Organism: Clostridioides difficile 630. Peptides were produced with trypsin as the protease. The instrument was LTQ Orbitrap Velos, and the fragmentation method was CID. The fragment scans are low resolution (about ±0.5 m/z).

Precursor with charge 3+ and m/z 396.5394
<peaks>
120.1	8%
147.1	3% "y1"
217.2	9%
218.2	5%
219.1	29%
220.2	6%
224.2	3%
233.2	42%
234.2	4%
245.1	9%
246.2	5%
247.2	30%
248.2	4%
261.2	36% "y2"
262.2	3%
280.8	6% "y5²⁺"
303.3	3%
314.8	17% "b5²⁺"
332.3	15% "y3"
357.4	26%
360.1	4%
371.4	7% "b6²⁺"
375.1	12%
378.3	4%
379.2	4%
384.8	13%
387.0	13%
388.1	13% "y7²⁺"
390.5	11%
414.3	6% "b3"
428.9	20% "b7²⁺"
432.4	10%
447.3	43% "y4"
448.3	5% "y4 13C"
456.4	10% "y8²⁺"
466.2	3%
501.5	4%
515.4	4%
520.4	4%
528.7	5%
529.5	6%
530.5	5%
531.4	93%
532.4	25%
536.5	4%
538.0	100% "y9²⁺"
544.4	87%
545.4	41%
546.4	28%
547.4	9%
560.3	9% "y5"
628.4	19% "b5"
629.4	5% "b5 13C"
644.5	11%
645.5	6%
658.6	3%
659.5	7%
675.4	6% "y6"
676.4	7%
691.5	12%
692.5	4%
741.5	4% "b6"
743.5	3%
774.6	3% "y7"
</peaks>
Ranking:
#1 LYHVDIDANK - 99%
Formula: C53H82N14O17
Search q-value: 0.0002
Precursor neutral mass: 1186.596 Da